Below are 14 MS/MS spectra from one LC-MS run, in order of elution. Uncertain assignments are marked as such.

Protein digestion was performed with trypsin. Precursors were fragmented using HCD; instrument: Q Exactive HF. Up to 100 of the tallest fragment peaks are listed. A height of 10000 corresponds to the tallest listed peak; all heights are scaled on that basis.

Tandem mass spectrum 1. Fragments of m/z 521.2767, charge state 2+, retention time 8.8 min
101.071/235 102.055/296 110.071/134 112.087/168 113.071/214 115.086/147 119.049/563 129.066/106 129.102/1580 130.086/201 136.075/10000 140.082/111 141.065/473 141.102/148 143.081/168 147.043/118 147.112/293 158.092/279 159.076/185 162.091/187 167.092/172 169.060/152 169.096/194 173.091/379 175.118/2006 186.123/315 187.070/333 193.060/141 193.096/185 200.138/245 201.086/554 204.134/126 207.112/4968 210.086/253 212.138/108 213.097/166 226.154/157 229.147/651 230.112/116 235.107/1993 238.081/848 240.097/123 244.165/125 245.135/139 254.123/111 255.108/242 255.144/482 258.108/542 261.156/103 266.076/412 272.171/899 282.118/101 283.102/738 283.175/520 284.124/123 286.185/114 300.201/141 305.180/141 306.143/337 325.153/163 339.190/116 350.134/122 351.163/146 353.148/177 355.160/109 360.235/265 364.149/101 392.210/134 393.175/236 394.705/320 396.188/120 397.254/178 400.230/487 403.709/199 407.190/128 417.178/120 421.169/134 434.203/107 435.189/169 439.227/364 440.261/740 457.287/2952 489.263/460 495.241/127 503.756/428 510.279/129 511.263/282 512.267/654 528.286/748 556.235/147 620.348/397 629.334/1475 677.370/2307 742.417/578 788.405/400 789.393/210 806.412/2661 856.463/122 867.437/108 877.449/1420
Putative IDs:
1) [Carbamidomethyl]-QNLTQQPR | medium
What each peak is: 101.071 imm Q, 112.087 imm R-NH3, 158.092 a1, 175.118 y1, 255.144 y2-NH3, 272.171 y2, 282.118 b2-H2O, 283.102 b2-NH3, 396.188 b3-NH3, 400.230 y3, 510.279 y4-H2O, 511.263 y4-NH3, 512.267 precursor-H2O(2+), 528.286 y4, 629.334 y5, 742.417 y6, 856.463 y7

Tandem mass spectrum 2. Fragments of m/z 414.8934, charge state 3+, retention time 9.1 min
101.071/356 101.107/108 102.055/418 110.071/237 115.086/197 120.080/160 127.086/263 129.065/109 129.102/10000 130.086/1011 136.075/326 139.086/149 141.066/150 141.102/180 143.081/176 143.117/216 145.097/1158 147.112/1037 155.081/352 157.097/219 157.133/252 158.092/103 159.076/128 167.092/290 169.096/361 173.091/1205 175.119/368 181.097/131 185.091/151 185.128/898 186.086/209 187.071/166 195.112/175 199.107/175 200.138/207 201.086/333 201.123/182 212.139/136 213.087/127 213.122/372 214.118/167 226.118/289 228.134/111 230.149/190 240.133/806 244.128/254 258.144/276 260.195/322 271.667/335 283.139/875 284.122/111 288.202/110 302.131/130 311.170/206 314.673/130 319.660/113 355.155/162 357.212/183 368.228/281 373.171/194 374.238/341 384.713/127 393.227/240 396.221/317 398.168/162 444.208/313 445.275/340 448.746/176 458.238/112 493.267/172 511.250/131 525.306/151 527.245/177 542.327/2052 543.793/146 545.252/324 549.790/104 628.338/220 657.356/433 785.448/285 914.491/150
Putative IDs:
1) [Carbamidomethyl]-VTAEKDPANLK | fairly high
PTMs: carbamidomethylation on the N-terminus; Formula: C53H91N15O19
What each peak is: 101.107 imm K, 102.055 imm E, 129.102 a1, 130.086 y1-NH3, 141.102 int PA-CO, 145.097 int TA-CO, 147.112 y1, 155.081 int TA-H2O, 157.097 b1, 158.092 int AN-CO, 169.096 int PA, 173.091 int TA, 185.091 int DP-CO, 186.086 int AN, 200.138 int NL-CO, 201.086 int AE, 213.087 int DP, 228.134 int NL, 230.149 a2, 240.133 b2-H2O, 244.128 int KD, 258.144 b2, 260.195 y2, 271.667 y5(2+), 283.139 int PAN, 284.122 int DPA, 302.131 int TAE, 311.170 b3-H2O, 357.212 y3-NH3, 373.171 int EKD, 374.238 y3, 384.713 y7-NH3(2+), 393.227 y7(2+), 396.221 int PANL, 398.168 int DPAN, 444.208 int AEKD, 445.275 y4, 448.746 y8-H2O(2+), 493.267 y9(2+), 525.306 y5-NH3, 542.327 y5, 543.793 y10(2+), 657.356 y6, 785.448 y7, 914.491 y8

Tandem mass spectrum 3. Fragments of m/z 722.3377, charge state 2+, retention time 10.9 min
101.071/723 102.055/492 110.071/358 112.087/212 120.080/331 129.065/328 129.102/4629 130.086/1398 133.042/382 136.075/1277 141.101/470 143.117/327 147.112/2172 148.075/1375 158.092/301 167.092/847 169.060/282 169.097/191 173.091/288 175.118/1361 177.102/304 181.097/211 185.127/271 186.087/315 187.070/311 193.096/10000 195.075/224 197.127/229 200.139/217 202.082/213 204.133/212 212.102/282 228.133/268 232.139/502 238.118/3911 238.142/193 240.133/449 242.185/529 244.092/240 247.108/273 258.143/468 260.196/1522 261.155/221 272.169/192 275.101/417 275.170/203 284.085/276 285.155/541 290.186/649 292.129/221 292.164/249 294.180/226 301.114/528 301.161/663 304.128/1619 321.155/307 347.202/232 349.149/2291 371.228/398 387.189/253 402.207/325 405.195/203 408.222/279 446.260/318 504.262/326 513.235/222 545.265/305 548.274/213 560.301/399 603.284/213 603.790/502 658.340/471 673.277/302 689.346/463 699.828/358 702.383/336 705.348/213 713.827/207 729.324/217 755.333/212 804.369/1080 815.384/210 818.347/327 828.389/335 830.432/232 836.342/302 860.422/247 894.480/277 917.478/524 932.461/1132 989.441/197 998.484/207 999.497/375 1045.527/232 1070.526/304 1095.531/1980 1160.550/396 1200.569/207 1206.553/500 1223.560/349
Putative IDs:
1) [Carbamidomethyl]-YQYKDENGELK | medium
What each peak is: 101.071 imm Q, 102.055 imm E, 129.102 y1-H2O, 130.086 y1-NH3, 136.075 imm Y, 147.112 y1, 169.060 int GE-H2O, 187.070 int GE, 193.096 a1, 242.185 y2-H2O, 244.092 int EN, 260.196 y2, 292.129 int QY, 292.164 int YK, 301.114 int ENG, 321.155 a2, 349.149 b2, 371.228 y3-H2O, 446.260 y4, 560.301 y5, 603.284 y10-H2O(2+), 689.346 y6, 713.827 precursor-NH3(2+), 755.333 b5, 804.369 y7, 932.461 y8, 1095.531 y9, 1206.553 y10-NH3

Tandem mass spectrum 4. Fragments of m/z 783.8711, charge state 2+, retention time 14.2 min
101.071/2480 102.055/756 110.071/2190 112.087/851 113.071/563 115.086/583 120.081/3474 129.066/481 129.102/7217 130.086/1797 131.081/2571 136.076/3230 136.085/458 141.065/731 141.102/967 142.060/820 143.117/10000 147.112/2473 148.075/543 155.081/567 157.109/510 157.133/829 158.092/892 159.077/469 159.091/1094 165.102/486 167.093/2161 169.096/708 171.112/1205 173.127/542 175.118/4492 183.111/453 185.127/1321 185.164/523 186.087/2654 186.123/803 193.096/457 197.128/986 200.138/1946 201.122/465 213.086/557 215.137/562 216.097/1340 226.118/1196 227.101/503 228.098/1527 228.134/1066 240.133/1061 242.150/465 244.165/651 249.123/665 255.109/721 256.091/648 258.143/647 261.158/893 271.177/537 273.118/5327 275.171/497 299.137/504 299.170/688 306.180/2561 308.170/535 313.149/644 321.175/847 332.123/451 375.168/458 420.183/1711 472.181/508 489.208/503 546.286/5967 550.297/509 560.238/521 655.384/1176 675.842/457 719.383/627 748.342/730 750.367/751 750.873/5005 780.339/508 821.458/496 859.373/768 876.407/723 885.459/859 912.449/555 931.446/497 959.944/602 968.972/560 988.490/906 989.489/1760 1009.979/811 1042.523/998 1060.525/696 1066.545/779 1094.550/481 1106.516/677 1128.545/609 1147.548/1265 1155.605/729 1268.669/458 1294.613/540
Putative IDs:
1) [Carbamidomethyl]-TNFSALQSDPQSSK | fairly high
PTMs: carbamidomethylation on the N-terminus; Formula: C65H103N19O26
What each peak is: 101.071 imm Q, 120.081 imm F, 129.102 y1-H2O, 130.086 y1-NH3, 131.081 a1, 147.112 y1, 159.077 b1, 255.109 b2-H2O, 256.091 b2-NH3, 273.118 b2, 313.149 int PQS, 321.175 y3, 420.183 b3, 489.208 b4-H2O, 546.286 y5, 560.238 b5-H2O, 748.342 y7, 859.373 y8-NH3, 876.407 y8, 989.489 y9, 1042.523 y10-H2O, 1060.525 y10, 1147.548 y11, 1294.613 y12

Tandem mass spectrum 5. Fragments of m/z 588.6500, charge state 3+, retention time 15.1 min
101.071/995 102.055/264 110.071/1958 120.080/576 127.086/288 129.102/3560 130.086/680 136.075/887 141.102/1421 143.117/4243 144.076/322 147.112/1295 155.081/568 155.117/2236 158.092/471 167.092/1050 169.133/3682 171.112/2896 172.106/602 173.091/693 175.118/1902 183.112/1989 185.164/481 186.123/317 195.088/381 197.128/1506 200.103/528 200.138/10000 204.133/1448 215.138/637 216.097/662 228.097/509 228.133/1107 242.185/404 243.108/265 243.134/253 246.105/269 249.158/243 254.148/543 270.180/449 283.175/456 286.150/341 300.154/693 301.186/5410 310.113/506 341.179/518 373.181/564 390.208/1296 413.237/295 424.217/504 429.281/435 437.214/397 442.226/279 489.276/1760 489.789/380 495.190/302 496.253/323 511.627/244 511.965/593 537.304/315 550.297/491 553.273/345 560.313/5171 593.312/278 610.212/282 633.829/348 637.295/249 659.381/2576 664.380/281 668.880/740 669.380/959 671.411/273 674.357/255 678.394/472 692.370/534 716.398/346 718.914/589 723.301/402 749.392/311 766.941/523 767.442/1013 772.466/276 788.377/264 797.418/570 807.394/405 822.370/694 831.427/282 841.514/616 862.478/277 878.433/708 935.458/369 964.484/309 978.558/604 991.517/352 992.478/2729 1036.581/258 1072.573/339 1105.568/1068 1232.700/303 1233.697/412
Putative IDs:
1) AVVLDH[Carbamidomethyl]DANIVAVSQR | medium
What each peak is: 101.071 imm Q, 110.071 imm H, 143.117 a2, 158.092 y1-NH3, 171.112 b2, 175.118 y1, 242.185 a3, 270.180 b3, 286.150 y2-NH3, 373.181 y3-NH3, 390.208 y3, 489.276 y4, 495.190 int H[Carbamidomethyl]DAN, 560.313 y5, 633.829 y11(2+), 659.381 y6, 664.380 a6, 674.357 b6-H2O, 692.370 b6, 772.466 y7, 797.418 y14(2+), 807.394 b7, 878.433 b8, 964.484 a9, 992.478 b9, 1072.573 y10, 1105.568 b10

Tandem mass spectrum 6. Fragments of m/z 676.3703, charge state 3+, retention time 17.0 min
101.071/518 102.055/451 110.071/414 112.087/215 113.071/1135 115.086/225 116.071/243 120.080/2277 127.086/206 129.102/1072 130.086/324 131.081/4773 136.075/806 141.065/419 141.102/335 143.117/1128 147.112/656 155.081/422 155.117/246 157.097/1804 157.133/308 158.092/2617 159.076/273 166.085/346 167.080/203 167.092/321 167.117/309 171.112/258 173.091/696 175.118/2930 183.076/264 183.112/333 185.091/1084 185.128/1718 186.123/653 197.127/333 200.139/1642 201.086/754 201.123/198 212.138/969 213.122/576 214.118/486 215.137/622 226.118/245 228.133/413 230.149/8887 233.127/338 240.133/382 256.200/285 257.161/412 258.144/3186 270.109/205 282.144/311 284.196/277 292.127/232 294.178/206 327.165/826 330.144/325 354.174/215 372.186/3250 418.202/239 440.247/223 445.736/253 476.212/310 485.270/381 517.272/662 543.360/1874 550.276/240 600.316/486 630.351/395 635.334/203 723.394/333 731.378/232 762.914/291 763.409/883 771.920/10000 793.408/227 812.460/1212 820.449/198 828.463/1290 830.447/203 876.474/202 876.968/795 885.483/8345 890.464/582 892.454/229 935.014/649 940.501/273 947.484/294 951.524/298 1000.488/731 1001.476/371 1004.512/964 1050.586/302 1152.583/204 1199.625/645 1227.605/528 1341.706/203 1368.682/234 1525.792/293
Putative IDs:
1) [Carbamidomethyl]-TVNIPSYQVRPGDVVAVR | very low
What each peak is: 101.071 imm Q, 112.087 imm R-NH3, 127.086 int PG-CO, 131.081 a1, 136.075 imm Y, 143.117 int VA-CO, 155.081 int PG, 157.097 int PS-CO, 158.092 y1-NH3, 159.076 b1, 167.080 int PS-H2O, 171.112 int VA, 175.118 y1, 185.091 int PS, 186.123 int VN-CO, 200.139 int NI-CO, 214.118 int VN, 228.133 int NI, 230.149 a2, 240.133 b2-H2O, 257.161 y2-NH3, 258.144 b2, 270.109 int PGD, 292.127 int YQ, 354.174 b3-H2O, 372.186 b3, 476.212 int PSYQ, 485.270 b4, 543.360 y5, 723.394 y13(2+), 731.378 int PSYQVR, 762.914 y14-H2O(2+), 763.409 y14-NH3(2+), 771.920 y14(2+), 812.460 y8, 828.463 y15(2+), 876.474 y16-H2O(2+), 876.968 y16-NH3(2+), 885.483 y16(2+), 935.014 y17(2+), 951.524 y9-NH3

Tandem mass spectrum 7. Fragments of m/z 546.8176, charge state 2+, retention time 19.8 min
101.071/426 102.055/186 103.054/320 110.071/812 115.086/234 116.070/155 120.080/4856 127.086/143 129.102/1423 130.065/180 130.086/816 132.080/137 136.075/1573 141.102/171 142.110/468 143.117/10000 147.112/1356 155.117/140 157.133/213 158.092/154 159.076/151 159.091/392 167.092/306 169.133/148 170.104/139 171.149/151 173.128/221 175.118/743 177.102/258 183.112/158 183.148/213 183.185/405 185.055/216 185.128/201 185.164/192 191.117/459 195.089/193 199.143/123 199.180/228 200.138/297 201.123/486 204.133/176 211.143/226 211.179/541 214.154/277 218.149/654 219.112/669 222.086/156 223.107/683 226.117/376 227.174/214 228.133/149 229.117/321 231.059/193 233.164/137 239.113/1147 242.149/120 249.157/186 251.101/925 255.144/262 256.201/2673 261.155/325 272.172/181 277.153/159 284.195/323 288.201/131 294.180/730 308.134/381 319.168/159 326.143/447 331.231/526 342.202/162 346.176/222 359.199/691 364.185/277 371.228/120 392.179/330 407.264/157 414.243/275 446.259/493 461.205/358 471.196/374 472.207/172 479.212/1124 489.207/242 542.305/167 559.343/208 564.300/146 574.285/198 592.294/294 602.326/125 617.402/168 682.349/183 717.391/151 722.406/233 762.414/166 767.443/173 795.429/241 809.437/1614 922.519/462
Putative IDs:
1) [Carbamidomethyl]-ILSYIDIAK | fairly high
PTMs: carbamidomethylation on the N-terminus; Formula: C51H85N11O15
What each peak is: 129.102 y1-H2O, 130.086 y1-NH3, 136.075 imm Y, 143.117 a1, 147.112 y1, 157.133 int IA-CO, 185.128 int IA, 200.138 y2-H2O, 201.123 y2-NH3, 218.149 y2, 223.107 int SY-CO, 229.117 int ID, 249.157 int YI-CO, 251.101 int SY, 256.201 a2, 277.153 int YI, 284.195 b2, 331.231 y3, 342.202 int IDI, 346.176 int LSY-H2O, 364.185 int LSY, 371.228 b3, 392.179 int YID, 446.259 y4, 479.212 int SYID, 559.343 y5, 722.406 y6, 809.437 y7, 922.519 y8

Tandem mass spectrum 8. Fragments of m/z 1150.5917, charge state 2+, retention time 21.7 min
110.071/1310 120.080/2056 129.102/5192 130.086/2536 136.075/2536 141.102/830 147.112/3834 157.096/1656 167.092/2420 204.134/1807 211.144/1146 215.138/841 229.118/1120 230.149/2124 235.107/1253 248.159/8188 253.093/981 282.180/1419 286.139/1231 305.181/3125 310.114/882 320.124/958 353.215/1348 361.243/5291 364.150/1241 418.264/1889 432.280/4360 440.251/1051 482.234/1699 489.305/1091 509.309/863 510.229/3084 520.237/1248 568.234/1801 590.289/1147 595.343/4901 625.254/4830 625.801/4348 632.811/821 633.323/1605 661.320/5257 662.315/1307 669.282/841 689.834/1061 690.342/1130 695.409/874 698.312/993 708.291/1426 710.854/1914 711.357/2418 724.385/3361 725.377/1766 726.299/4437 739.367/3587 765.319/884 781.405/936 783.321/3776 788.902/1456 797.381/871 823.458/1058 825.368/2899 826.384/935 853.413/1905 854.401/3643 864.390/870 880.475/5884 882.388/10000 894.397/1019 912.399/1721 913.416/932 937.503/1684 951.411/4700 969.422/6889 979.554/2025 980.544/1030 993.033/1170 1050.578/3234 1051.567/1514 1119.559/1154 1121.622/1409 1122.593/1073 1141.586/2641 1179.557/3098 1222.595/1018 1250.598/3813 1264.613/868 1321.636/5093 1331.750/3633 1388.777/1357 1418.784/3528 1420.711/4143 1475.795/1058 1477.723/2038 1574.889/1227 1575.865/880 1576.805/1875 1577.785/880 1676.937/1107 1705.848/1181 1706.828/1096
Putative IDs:
1) LSDH[Carbamidomethyl]DTGVSPLAAVGVEYALTK | low
2) [Carbamidomethyl]-LSDHDTGVSPLAAVGVEYALTK | very low
What each peak is, assuming the first: 110.071 imm H, 129.102 y1-H2O, 130.086 y1-NH3, 136.075 imm Y, 147.112 y1, 157.096 int GV, 211.144 int PL, 215.138 int LT, 229.118 int VE, 230.149 y2-H2O, 235.107 int YA, 248.159 y2, 282.180 int PLA, 286.139 int GVE, 310.114 int DH[Carbamidomethyl], 353.215 int PLAA, 361.243 y3, 364.150 int EYA, 432.280 y4, 482.234 a4, 509.309 int PLAAVG, 510.229 b4, 590.289 b11(2+), 595.343 y5, 625.254 b5, 625.801 b12(2+), 661.320 b13(2+), 698.312 a6, 708.291 b6-H2O, 710.854 b14(2+), 711.357 b14(2+)+i, 724.385 y6, 726.299 b6, 739.367 b15(2+), 765.319 b7-H2O, 783.321 b7, 788.902 b16(2+), 823.458 y7, 853.413 b17(2+), 854.401 a8, 864.390 b8-H2O, 880.475 y8, 882.388 b8, 951.411 b9-H2O, 969.422 b9, 979.554 y9, 1050.578 y10, 1121.622 y11, 1141.586 precursor-H2O(2+), 1179.557 b11, 1222.595 a12, 1250.598 b12, 1321.636 b13, 1331.750 y13, 1418.784 y14, 1420.711 b14, 1477.723 b15, 1574.889 y16, 1576.805 b16, 1705.848 b17

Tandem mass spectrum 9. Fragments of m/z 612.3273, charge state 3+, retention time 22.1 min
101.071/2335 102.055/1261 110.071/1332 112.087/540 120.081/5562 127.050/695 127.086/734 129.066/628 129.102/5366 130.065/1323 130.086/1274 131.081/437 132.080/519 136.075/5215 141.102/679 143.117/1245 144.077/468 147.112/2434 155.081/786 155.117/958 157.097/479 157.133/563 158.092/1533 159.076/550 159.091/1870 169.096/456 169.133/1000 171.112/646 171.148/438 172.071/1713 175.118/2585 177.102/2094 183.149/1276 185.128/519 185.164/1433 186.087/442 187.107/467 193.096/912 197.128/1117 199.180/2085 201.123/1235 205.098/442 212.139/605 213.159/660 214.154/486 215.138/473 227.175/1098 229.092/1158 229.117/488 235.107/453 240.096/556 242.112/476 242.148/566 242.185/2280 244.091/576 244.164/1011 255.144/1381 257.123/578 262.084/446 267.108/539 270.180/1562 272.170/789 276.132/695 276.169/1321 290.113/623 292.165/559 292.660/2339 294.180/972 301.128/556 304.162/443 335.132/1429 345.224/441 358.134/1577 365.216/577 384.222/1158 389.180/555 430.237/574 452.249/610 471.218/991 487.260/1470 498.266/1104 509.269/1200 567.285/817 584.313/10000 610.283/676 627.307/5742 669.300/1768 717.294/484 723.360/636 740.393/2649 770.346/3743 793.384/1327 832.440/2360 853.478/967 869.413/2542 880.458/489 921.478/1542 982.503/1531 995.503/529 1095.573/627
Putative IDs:
1) [Carbamidomethyl]-VLNNEIILVTC[Carbamidomethyl]GSAFK | fairly high
PTMs: carbamidomethylation on the N-terminus and carbamidomethylation on C11; Formula: C81H135N21O25S
What each peak is: 102.055 imm E, 120.081 imm F, 129.102 a1, 130.086 y1-NH3, 147.112 y1, 157.097 b1, 242.185 a2, 270.180 b2, 276.169 y2-H2O, 294.180 y2, 358.134 int NNE, 365.216 y3, 384.222 b3, 452.249 y4, 471.218 int LNNE, 498.266 b4, 509.269 y5, 610.283 b5-NH3, 627.307 b5, 669.300 y6, 723.360 b6-NH3, 740.393 b6, 770.346 y7, 853.478 b7, 869.413 y8, 982.503 y9, 1095.573 y10

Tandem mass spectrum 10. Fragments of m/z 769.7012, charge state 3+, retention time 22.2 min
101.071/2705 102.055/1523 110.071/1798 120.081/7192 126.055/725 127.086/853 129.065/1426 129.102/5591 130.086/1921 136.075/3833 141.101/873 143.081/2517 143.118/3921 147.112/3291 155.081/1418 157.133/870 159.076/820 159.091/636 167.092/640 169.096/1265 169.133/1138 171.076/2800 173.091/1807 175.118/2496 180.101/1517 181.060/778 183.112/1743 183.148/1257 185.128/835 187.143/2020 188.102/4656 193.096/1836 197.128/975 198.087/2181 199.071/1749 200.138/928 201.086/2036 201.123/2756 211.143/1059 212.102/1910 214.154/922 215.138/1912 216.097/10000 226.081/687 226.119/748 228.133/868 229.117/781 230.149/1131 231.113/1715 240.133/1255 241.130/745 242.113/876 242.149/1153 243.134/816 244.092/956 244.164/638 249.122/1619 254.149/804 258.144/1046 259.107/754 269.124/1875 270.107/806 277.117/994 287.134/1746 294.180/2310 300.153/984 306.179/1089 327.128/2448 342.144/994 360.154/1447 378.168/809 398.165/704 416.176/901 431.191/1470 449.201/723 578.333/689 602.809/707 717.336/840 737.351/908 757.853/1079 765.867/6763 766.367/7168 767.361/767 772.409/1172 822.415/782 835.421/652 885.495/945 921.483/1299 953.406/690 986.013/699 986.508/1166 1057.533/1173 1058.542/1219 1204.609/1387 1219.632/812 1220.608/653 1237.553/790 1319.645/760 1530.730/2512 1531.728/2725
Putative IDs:
1) NTAEFTIPNDFGDLH[Carbamidomethyl]GNIFK | medium
What each peak is: 102.055 imm E, 110.071 imm H, 120.081 imm F, 129.102 y1-H2O, 130.086 y1-NH3, 147.112 y1, 188.102 a2, 198.087 b2-H2O, 199.071 b2-NH3, 216.097 b2, 269.124 b3-H2O, 270.107 b3-NH3, 287.134 b3, 294.180 y2, 327.128 int PND, 360.154 int EFT-H2O, 378.168 int EFT, 398.165 b4-H2O, 416.176 b4, 449.201 int TAEF, 578.333 y5, 602.809 y10(2+), 717.336 y12(2+), 765.867 y13(2+), 766.367 y13(2+)+i, 772.409 y6, 822.415 y14(2+), 885.495 y7, 1057.533 y9, 1058.542 y9+i, 1204.609 y10, 1319.645 y11, 1530.730 y13, 1531.728 y13+i

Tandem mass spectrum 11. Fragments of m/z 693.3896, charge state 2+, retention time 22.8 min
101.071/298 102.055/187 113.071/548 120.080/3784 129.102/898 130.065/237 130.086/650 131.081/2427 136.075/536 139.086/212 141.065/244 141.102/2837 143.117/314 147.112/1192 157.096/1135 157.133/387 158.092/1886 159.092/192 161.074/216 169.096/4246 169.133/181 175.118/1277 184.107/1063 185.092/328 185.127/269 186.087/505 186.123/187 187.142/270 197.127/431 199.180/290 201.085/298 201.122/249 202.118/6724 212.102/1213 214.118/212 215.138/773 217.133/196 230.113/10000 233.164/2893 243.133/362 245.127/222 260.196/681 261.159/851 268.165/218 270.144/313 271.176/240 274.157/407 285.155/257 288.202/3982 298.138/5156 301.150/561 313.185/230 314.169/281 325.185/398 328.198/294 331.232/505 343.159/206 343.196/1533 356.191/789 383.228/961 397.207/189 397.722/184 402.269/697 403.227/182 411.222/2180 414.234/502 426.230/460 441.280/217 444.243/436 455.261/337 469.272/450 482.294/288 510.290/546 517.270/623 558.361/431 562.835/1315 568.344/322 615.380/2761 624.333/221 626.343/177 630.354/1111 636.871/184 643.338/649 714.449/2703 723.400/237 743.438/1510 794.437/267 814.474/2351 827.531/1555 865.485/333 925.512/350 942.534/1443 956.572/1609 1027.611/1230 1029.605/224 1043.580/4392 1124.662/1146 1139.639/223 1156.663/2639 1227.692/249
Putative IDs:
1) [Carbamidomethyl]-TAITQAIINDLR | fairly high
PTMs: carbamidomethylation on the N-terminus; Formula: C59H104N18O20
What each peak is: 101.071 imm Q, 131.081 a1, 157.133 int AI-CO, 158.092 y1-NH3, 175.118 y1, 185.127 int AI, 187.142 int IT-CO, 197.127 int IT-H2O, 202.118 a2, 212.102 b2-H2O, 215.138 int IT, 230.113 b2, 271.176 y2-NH3, 288.202 y2, 301.150 int TQA, 313.185 int QAI, 325.185 b3-H2O, 343.159 int IND, 343.196 b3, 403.227 y3, 414.234 int AITQ, 426.230 b4-H2O, 444.243 b4, 517.270 y4, 630.354 y5, 643.338 b6, 743.438 y6, 814.474 y7, 925.512 y8-NH3, 942.534 y8, 1043.580 y9, 1139.639 y10-NH3, 1156.663 y10, 1227.692 y11

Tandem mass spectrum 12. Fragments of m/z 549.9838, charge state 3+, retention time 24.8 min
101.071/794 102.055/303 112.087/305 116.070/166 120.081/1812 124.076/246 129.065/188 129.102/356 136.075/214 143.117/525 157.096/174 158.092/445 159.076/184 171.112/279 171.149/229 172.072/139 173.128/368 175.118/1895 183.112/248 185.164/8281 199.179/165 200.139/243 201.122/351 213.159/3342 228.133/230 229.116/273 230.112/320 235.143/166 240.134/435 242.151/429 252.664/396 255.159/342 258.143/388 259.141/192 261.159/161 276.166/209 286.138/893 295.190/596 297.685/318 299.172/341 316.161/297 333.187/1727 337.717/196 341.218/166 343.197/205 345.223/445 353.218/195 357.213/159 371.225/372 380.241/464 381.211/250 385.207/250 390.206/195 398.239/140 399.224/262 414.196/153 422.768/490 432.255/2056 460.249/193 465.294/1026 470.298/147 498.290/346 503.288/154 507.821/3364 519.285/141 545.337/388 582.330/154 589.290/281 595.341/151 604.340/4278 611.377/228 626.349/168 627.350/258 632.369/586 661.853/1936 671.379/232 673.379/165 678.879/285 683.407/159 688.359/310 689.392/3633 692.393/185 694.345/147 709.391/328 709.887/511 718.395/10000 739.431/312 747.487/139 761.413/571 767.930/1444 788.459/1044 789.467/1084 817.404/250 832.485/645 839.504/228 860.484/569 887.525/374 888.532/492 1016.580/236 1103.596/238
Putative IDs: no peptide assigned

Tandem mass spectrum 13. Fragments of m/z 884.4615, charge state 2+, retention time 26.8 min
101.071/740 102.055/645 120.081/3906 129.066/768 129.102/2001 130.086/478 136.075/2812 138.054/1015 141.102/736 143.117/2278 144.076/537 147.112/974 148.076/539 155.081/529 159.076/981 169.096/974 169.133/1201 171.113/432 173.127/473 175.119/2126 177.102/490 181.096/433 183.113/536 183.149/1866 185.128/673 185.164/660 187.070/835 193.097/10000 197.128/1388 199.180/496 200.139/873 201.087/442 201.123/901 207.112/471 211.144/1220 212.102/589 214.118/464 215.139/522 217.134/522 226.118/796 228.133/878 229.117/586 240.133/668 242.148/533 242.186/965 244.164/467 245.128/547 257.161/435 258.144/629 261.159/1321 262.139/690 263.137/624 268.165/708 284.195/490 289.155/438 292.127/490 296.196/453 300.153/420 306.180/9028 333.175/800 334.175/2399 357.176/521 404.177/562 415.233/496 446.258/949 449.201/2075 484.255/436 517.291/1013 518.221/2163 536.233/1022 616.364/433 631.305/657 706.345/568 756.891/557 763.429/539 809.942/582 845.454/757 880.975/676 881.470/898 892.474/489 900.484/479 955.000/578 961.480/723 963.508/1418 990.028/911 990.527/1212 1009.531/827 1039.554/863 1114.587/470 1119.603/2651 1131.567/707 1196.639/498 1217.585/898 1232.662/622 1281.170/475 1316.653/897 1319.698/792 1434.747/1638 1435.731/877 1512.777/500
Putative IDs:
1) [Carbamidomethyl]-YIDSIGVAEFVALADK | medium
What each peak is: 102.055 imm E, 120.081 imm F, 129.102 y1-H2O, 130.086 y1-NH3, 136.075 imm Y, 143.117 int IG-CO, 147.112 y1, 159.076 int AD-CO, 171.113 int IG, 173.127 int SI-CO, 183.113 int SI-H2O, 185.128 int AL, 187.070 int AD, 193.097 a1, 201.087 int AE, 201.123 int SI, 228.133 int GVA, 229.117 int ID, 240.133 int SIG-H2O, 258.144 int SIG, 262.139 y2, 284.195 int VAL, 300.153 int VAE, 306.180 a2, 333.175 y3, 334.175 b2, 357.176 int GVAE, 446.258 y4, 449.201 b3, 517.291 y5, 518.221 b4-H2O, 536.233 b4, 616.364 y6, 631.305 b5-H2O, 706.345 b6, 763.429 y7, 892.474 y8, 963.508 y9, 1119.603 y11, 1319.698 y13, 1434.747 y14, 1435.731 b13

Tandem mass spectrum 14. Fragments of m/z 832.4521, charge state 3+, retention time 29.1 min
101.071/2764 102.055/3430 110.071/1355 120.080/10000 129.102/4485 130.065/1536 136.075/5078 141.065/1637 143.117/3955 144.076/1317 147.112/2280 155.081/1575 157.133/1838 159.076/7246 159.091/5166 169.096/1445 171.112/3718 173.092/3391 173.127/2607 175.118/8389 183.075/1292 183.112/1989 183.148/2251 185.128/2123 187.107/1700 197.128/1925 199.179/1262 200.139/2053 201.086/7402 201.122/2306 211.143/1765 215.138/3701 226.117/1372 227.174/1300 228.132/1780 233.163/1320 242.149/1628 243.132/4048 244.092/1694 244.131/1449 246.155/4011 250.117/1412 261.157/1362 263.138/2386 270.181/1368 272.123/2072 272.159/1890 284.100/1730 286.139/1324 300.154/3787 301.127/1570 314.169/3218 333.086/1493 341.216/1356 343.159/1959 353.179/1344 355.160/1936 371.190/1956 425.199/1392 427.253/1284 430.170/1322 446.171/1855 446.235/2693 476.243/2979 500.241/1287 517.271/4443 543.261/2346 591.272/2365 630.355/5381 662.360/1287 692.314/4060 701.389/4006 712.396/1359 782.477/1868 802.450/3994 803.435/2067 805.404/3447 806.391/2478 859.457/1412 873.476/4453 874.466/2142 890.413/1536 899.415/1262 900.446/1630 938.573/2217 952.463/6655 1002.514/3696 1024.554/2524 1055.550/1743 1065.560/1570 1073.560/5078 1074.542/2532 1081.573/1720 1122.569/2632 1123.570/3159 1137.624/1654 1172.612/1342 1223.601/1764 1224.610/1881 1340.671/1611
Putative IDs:
1) IEALELQNLLE[Carbamidomethyl]VAEATAIAAEAR | very low
2) [Carbamidomethyl]-IEALELQNLLEVAEATAIAAEAR | very low
3) IEALE[Carbamidomethyl]LQNLLEVAEATAIAAEAR | very low
What each peak is, assuming the first: 101.071 imm Q, 102.055 imm E, 175.118 y1, 215.138 a2, 243.132 b2, 246.155 y2, 272.123 int AEA, 300.154 int VAE, 314.169 b3, 341.216 int NLL, 343.159 int AAEA, 353.179 int ELQ-H2O, 371.190 int ELQ, 427.253 b4, 446.235 y4, 500.241 y5-NH3, 517.271 y5, 630.355 y6, 701.389 y7, 802.450 y8, 873.476 y9, 1002.514 y10, 1024.554 b9, 1055.550 y11-H2O, 1073.560 y11, 1172.612 y12, 1340.671 y13-H2O